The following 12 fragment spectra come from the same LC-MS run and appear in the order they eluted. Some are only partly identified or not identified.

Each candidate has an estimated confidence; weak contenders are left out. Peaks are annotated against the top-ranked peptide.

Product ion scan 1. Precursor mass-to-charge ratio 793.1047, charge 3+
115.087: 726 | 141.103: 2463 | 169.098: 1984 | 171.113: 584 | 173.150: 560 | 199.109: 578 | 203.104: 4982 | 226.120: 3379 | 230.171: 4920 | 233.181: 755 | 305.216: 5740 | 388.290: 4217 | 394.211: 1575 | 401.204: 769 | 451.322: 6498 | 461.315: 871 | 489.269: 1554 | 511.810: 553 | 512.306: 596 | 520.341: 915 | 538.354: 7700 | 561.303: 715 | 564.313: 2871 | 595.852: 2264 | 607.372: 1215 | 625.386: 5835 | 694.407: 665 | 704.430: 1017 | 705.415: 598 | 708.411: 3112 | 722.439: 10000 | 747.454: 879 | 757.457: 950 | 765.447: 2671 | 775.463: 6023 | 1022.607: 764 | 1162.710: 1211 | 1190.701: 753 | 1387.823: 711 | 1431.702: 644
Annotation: -
Sequence: no reliable match
Neutral mass: 2376.292 Da

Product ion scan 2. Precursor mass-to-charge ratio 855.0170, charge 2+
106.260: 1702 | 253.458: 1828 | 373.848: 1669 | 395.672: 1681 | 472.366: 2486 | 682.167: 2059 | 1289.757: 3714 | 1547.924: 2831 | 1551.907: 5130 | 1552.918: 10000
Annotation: -
Sequence: no confident match
Neutral mass: 1708.019 Da

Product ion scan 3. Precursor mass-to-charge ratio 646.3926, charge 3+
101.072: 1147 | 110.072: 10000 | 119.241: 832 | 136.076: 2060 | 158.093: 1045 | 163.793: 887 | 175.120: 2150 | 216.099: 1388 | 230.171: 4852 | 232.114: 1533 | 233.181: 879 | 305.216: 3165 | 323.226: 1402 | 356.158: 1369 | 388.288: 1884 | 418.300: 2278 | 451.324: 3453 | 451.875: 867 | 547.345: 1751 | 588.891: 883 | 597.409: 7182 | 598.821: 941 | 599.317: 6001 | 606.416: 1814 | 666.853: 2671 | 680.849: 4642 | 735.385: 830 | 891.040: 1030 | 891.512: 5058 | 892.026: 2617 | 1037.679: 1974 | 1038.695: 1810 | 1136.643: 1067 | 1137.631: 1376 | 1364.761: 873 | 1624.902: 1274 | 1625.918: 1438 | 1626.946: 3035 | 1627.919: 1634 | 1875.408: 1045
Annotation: -
Sequence: no peptide assigned
Neutral mass: 1936.156 Da

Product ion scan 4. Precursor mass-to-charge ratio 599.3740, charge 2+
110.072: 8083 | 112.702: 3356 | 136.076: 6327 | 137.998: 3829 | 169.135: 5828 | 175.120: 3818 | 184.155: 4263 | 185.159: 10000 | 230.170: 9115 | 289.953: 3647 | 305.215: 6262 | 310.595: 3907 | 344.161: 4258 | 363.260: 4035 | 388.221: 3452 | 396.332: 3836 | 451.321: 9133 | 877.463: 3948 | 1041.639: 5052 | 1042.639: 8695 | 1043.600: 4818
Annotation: -
Sequence: unknown
Neutral mass: 1196.733 Da

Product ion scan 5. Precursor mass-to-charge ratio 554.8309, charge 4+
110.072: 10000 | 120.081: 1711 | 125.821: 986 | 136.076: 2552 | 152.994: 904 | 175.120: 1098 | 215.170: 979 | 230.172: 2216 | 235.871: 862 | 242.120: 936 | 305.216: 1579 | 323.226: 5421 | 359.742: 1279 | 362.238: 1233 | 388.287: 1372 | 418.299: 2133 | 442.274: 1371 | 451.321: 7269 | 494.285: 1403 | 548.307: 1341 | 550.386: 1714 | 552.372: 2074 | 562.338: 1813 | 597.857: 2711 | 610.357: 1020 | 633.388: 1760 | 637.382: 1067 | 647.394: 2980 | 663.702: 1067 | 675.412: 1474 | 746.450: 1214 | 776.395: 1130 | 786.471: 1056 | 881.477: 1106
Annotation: -
Sequence: no reliable match
Neutral mass: 2215.294 Da

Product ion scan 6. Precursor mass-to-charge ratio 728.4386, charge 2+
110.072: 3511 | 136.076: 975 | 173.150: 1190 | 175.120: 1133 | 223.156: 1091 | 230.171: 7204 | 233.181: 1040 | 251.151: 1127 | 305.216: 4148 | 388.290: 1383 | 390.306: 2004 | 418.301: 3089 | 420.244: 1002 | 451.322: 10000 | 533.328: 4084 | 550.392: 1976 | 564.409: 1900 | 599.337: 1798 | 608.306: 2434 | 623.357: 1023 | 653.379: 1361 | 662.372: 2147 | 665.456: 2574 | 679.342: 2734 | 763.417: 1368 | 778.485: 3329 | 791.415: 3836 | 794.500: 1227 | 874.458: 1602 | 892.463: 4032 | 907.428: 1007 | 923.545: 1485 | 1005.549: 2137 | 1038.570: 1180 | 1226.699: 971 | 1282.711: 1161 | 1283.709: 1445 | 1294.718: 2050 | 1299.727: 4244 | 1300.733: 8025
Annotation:
451.322,y1+
564.409,y2+
665.456,y3+
794.500,y4+
923.545,y5+
1038.570,y6+
418.301,b1+
533.328,b2+
662.372,b3+
791.415,b4+
892.463,b5+
1005.549,b6+
874.458,b5-H2O+
390.306,a1+
763.417,a4+
305.216,intact tag
Sequence: (tmtpro)-LDEETIK(tmtpro)
Reliability: 90%
Formula: C52[13C]14H112N10[15N]4O21; Mass error: +10.2 ppm; Bonds covered: 6 of 6; Source protein: N-terminal EF-hand calcium-binding protein 3 (Necab3, Q9D6J4); Location: 167-173; Neutral mass: 1454.863 Da

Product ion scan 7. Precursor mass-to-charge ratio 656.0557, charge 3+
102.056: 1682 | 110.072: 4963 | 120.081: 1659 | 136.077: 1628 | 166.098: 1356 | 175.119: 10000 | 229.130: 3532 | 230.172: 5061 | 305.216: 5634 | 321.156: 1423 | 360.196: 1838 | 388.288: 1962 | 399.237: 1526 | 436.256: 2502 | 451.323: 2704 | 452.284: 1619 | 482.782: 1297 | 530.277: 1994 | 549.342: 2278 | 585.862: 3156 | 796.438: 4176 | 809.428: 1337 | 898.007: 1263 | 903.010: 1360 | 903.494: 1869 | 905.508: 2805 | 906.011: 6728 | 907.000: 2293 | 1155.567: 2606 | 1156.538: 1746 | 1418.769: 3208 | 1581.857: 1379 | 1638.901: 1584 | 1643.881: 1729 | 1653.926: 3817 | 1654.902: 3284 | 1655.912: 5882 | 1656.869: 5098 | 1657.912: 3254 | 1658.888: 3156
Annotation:
175.119,y1+
796.438,y6+
452.284,b1+
585.862,b5++
321.156,y2-NH3+
120.081,Imm-F
136.077,Imm-Y
305.216,intact tag
Sequence: (tmtpro)-FGQTK(tmtpro)PVYVYR
Reliability: 50%
Neutral mass: 1965.145 Da

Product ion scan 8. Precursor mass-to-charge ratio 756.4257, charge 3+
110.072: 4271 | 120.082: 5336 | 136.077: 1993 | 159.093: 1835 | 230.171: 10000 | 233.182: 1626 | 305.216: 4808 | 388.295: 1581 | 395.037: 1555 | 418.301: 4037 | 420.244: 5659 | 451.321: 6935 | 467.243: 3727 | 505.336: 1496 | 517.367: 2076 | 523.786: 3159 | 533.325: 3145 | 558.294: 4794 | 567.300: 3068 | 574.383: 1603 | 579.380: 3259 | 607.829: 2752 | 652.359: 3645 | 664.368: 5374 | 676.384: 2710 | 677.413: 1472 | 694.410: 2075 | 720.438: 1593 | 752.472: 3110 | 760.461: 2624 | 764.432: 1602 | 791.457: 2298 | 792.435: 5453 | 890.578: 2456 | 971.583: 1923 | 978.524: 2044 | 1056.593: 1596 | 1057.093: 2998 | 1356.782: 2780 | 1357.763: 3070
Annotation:
451.321,y1+
579.380,y2+
694.410,y3+
420.244,b1+
533.325,b2+
664.368,b3+
792.435,b4+
505.336,a2+
764.432,a4+
136.077,Imm-Y
159.093,Imm-W
305.216,intact tag
Sequence: (tmtpro)-DLMQWYK(tmtpro)DQK(tmtpro)
Reliability: 85%
Formula: C85[13C]21H166N18[15N]6O27S; Mass error: -2.2 ppm; Bonds covered: 7 of 9; Source protein: Serine/threonine-protein phosphatase 5 (Ppp5c, Q60676); Location: 193-202; Neutral mass: 2266.255 Da

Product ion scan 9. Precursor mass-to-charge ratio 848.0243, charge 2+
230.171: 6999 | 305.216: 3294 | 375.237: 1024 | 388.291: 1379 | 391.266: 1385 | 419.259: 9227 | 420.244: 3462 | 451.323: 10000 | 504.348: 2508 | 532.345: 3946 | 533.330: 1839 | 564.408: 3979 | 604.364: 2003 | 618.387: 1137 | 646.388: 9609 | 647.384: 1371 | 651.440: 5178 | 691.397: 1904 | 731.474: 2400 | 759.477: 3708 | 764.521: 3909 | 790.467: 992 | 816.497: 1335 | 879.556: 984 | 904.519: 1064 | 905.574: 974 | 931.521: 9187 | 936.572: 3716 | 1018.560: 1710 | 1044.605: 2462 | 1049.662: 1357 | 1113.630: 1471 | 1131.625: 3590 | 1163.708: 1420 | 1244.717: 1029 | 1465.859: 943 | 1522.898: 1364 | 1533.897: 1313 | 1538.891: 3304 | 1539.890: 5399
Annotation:
451.323,y1+
564.408,y2+
651.440,y3+
764.521,y4+
879.556,y5+
936.572,y6+
1049.662,y7+
1163.708,y8+
419.259,b1+
532.345,b2+
646.388,b3+
759.477,b4+
816.497,b5+
931.521,b6+
1044.605,b7+
1131.625,b8+
1244.717,b9+
1113.630,b8-H2O+
391.266,a1+
504.348,a2+
618.387,a3+
731.474,a4+
305.216,intact tag
Sequence: (tmtpro)-NINIGDISIK(tmtpro)
Reliability: 99%
Formula: C63[13C]14H133N15[15N]4O22; Mass error: +6.9 ppm; Bonds covered: 9 of 9; Source protein: AP-3 complex subunit sigma-1 (Ap3s1, Q9DCR2); Location: 176-185; Neutral mass: 1694.034 Da
Another precursor seems to contribute: (tmtpro)-DLASVNNLLK(tmtpro) [z=2] - b2+ 533.330, b3+ 604.364, b4+ 691.397, b5+ 790.467, y5+ 905.574, b7+ 1018.560

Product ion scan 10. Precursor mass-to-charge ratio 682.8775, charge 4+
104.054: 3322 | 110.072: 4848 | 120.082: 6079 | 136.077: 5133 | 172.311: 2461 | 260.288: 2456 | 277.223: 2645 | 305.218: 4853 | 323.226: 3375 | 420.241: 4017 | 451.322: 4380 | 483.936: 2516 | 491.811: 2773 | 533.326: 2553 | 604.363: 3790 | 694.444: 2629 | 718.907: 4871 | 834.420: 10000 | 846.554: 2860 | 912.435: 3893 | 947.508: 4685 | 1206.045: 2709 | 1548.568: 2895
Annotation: -
Sequence: unassigned
Neutral mass: 2727.481 Da

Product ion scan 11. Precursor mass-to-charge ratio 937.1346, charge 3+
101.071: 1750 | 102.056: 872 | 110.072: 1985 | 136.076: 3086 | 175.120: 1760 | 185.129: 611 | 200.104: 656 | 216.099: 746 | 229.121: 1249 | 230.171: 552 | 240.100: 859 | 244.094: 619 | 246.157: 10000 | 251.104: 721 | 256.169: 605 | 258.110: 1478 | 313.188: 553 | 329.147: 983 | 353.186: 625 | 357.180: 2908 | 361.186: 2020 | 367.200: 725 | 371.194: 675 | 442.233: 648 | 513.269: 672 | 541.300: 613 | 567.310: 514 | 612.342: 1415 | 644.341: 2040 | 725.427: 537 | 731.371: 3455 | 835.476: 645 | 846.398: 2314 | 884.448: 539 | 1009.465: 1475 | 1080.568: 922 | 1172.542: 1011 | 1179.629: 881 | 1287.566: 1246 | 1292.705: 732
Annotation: -
Sequence: no reliable match
Neutral mass: 2808.382 Da

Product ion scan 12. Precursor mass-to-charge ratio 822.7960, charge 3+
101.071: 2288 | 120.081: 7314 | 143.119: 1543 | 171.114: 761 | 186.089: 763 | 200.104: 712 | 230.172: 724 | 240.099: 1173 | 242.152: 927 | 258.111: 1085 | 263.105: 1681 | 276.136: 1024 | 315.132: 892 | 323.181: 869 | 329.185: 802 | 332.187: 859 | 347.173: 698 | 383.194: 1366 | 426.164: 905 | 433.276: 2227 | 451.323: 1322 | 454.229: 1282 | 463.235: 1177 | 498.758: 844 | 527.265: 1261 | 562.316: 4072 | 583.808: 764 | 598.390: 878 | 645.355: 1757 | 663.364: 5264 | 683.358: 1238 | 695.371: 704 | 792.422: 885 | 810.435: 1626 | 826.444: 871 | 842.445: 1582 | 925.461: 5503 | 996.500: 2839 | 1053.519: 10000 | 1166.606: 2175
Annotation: -
Sequence: no confident match
Neutral mass: 2465.366 Da

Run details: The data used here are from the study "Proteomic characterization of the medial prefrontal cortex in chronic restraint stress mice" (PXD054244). Derived from Mus musculus. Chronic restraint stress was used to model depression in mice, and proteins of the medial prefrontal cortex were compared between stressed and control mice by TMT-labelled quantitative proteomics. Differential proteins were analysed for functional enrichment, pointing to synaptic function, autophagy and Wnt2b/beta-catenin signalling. Experimental condition: material: medial prefrontal cortex. The protease here was trypsin. Instrument | Orbitrap Fusion Lumos.